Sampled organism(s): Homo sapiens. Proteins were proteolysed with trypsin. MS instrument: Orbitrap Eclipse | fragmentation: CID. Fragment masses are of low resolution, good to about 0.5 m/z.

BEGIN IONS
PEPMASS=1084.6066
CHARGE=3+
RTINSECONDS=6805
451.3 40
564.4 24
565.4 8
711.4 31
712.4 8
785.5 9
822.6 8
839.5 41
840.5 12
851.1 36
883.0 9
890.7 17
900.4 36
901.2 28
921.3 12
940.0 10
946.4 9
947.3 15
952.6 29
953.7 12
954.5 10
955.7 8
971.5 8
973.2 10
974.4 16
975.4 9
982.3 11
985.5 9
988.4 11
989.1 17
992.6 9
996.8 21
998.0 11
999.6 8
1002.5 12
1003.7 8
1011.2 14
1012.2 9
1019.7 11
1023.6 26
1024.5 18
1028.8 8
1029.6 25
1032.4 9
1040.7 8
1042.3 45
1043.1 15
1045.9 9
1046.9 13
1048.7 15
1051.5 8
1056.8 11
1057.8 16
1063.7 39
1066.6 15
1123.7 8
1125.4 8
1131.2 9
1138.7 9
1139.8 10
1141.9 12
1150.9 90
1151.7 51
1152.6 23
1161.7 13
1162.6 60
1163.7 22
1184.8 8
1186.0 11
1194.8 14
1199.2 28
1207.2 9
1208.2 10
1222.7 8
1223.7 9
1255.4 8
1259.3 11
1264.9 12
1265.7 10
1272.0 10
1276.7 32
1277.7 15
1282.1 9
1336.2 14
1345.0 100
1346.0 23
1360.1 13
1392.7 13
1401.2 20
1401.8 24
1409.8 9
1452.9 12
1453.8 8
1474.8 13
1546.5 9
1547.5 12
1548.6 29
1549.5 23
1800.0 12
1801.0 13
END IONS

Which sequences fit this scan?
(tmtpro)-EISQETAVNPVDIVSTLQALQM(ox)LK(tmtpro) (prob. 0.99)

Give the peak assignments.
451.3 is y1, 564.4 is y2, 711.4 is y3, 839.5 is y4, 952.6 is y5, 1023.6 is y6, 1151.7 is y7, 1264.9 is y8, 1452.9 is y10, 890.7 is y13++, 940.0 is y14++, 1045.9 is y16++, 1409.8 is y23++, 992.6 is b6, 1063.7 is b7, 1162.6 is b8, 1276.7 is b9, 851.1 is b13++, 1800.0 is b14, 900.4 is b14++, 1051.5 is b17++, 1150.9 is b19++, 1207.2 is b20++, 1345.0 is b22++, 785.5 is b12-H2O++, 985.5 is b16-H2O++, 1042.3 is b17-H2O++, 565.4 is y2 iso1, 712.4 is y3 iso1, 840.5 is y4 iso1, 953.7 is y5 iso1, 1024.5 is y6 iso1, 1152.6 is y7 iso1, 1163.7 is b8 iso1, 1265.7 is y8 iso1, 1277.7 is b9 iso1, 1453.8 is y10 iso1, 1801.0 is b14 iso1

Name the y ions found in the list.
y1, y2, y3, y4, y5, y6, y7, y8, y10, y13, y14, y16 and y23.

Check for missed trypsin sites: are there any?
No missed sites.

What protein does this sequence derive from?
Histone acetyltransferase KAT7 (KAT7, O95251), residues 543 to 566.

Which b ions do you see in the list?
b6, b7, b8, b9, b13, b14, b17, b19, b20 and b22.